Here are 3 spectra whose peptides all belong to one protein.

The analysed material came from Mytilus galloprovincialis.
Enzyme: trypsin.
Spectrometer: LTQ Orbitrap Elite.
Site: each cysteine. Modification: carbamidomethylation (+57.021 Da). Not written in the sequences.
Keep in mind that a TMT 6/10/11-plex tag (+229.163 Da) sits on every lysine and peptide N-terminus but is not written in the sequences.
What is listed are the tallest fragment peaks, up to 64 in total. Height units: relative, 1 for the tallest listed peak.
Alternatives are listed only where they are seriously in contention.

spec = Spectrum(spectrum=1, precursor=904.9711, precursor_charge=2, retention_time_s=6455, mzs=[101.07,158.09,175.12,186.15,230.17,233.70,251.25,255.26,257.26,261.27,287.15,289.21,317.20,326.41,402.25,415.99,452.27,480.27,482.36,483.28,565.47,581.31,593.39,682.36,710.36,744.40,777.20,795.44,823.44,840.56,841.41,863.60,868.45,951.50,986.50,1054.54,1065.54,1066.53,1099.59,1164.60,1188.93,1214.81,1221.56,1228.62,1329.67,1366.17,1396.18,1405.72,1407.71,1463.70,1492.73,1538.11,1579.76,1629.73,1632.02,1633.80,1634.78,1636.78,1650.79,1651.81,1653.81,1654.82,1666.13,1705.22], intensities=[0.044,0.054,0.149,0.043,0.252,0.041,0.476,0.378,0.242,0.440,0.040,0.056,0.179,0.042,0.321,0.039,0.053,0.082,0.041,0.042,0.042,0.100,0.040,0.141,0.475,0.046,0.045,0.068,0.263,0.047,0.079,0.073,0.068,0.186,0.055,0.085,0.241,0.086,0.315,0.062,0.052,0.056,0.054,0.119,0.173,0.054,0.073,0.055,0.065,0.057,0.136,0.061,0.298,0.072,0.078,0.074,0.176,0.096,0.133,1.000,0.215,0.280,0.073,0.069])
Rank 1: SYTELQNVQDQVR 99%
Peak annotations: y1 (175.12) | y3 (402.25) | y6 (744.40) | y8 (986.50) | y9 (1099.59) | y10 (1228.62) | y11 (1329.67) | y12 (1492.73) | b1 (317.20) | b2 (480.27) | b3 (581.31) | b4 (710.36) | b5 (823.44) | b6 (951.50) | b7 (1065.54) | b8 (1164.60) | b10 (1407.71) | y1-NH3 (158.09) | y7-NH3 (841.41) | a1 (289.21) | a2 (452.27) | a4 (682.36) | a5 (795.44) | immonium Q (101.07) | intact tag (230.17)

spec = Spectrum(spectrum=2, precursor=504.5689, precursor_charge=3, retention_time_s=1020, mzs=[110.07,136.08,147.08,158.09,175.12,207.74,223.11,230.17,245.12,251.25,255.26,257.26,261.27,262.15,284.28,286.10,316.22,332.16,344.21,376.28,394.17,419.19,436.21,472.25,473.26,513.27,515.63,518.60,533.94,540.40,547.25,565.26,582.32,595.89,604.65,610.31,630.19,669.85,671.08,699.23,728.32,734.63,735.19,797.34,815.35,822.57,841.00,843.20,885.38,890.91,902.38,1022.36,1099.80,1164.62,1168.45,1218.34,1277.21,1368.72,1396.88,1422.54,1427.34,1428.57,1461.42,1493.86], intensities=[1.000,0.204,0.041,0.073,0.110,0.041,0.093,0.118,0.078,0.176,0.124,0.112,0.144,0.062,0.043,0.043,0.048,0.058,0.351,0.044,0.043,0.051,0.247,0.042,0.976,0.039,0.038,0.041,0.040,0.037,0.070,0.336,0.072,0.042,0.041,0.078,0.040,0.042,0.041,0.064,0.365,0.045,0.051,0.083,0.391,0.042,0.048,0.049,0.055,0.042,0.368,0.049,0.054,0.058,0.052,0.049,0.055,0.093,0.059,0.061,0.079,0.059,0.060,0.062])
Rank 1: NEHSSYESSSR 99%
Peak annotations: y1 (175.12) | y2 (262.15) | y4 (436.21) | y5 (565.26) | y6 (728.32) | y7 (815.35) | y8 (902.38) | b1 (344.21) | b2 (473.26) | b3 (610.31) | y1-NH3 (158.09) | y2-NH3 (245.12) | y3-NH3 (332.16) | y4-NH3 (419.19) | y5-H2O (547.25) | y7-H2O (797.34) | a1 (316.22) | a3 (582.32) | immonium H (110.07) | immonium Y (136.08) | intact tag (230.17)

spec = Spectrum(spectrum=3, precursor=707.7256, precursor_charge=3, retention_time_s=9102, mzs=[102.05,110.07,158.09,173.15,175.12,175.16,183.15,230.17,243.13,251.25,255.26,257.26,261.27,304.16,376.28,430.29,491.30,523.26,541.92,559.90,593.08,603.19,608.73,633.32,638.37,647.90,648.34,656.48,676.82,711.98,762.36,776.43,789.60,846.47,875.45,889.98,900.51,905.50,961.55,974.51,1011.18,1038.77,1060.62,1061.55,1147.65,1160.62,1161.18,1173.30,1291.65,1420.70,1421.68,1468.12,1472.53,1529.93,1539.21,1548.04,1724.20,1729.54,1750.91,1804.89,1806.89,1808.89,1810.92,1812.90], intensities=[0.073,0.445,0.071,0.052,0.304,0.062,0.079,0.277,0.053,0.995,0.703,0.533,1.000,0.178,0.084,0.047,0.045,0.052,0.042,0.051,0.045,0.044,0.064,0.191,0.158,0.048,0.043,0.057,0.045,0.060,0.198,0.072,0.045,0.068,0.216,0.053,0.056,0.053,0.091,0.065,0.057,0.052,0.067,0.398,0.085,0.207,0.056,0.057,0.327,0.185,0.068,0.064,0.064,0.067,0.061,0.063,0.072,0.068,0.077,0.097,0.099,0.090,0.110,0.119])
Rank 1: NKEMVSVIESLEER 99%
Peak annotations: y1 (175.12) | y2 (304.16) | y5 (633.32) | y6 (762.36) | y7 (875.45) | y8 (974.51) | y9 (1061.55) | y10 (1160.62) | y11 (1291.65) | y12 (1420.70) | b4 (961.55) | b5 (1060.62) | b6 (1147.65) | y1-NH3 (158.09) | b12-H2O^2+ (900.51) | immonium E (102.05) | intact tag (230.17)

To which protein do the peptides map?
Coiled-coil domain-containing protein 170 (MGAL_10B083858, A0A8B6BSQ3).

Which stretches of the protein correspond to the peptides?
SYTELQNVQDQVR (83-95), NKEMVSVIESLEER (464-477), NEHSSYESSSR (711-721).

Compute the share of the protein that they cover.
4% (38 of 861 residues).